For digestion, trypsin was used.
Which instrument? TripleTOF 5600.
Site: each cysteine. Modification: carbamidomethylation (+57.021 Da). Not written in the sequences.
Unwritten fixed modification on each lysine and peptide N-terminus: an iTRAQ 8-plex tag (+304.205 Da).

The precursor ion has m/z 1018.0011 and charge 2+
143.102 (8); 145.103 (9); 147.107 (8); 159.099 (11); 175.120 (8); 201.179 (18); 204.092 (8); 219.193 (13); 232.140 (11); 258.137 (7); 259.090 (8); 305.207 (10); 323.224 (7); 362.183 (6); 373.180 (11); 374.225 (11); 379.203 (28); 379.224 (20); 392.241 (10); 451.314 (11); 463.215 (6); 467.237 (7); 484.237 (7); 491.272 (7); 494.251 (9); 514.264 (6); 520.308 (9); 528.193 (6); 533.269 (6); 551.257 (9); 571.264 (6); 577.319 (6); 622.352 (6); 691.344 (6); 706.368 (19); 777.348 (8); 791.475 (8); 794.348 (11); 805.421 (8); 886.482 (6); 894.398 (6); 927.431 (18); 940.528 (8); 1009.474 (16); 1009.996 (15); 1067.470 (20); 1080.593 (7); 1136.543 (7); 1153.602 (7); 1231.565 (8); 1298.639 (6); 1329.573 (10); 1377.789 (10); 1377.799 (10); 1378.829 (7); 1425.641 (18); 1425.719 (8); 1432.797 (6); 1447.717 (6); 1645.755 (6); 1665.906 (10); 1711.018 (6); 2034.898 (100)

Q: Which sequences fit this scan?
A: {"SQGEVYSWGWGDFGR": 0.99}

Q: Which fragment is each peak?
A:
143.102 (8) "unknown"; 145.103 (9) "unknown"; 147.107 (8) "unknown"; 159.099 (11) "unknown"; 175.120 (8) "y1"; 201.179 (18) "unknown"; 204.092 (8) "unknown"; 219.193 (13) "unknown"; 232.140 (11) "y2"; 258.137 (7) "unknown"; 259.090 (8) "unknown"; 305.207 (10) "unknown"; 323.224 (7) "unknown"; 362.183 (6) "y3-NH3"; 373.180 (11) "unknown"; 374.225 (11) "unknown"; 379.203 (28) "y3"; 379.224 (20) "unknown"; 392.241 (10) "b1"; 451.314 (11) "unknown"; 463.215 (6) "unknown"; 467.237 (7) "unknown"; 484.237 (7) "unknown"; 491.272 (7) "unknown"; 494.251 (9) "unknown"; 514.264 (6) "unknown"; 520.308 (9) "b2"; 528.193 (6) "unknown"; 533.269 (6) "unknown"; 551.257 (9) "y5"; 571.264 (6) "unknown"; 577.319 (6) "b3"; 622.352 (6) "unknown"; 691.344 (6) "unknown"; 706.368 (19) "b4"; 777.348 (8) "unknown"; 791.475 (8) "unknown"; 794.348 (11) "y7"; 805.421 (8) "b5"; 886.482 (6) "unknown"; 894.398 (6) "unknown"; 927.431 (18) "unknown"; 940.528 (8) "unknown"; 1009.474 (16) "precursor-NH3^2+"; 1009.996 (15) "unknown"; 1067.470 (20) "y9"; 1080.593 (7) "unknown"; 1136.543 (7) "unknown"; 1153.602 (7) "unknown"; 1231.565 (8) "unknown"; 1298.639 (6) "b9"; 1329.573 (10) "unknown"; 1377.789 (10) "unknown"; 1377.799 (10) "unknown"; 1378.829 (7) "unknown"; 1425.641 (18) "unknown"; 1425.719 (8) "unknown"; 1432.797 (6) "unknown"; 1447.717 (6) "unknown"; 1645.755 (6) "unknown"; 1665.906 (10) "unknown"; 1711.018 (6) "unknown"; 2034.898 (100) "unknown"

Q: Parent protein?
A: RCC1-like domain-containing protein (Ahy_A08g040969, A0A445C178), residues 86 to 100; number of other genes with the same peptide: 1.

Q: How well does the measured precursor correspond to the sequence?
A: Against the calculated m/z of 1017.9842, the error is +16.6 ppm.

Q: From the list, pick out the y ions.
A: y1, y2, y3, y5, y7 and y9.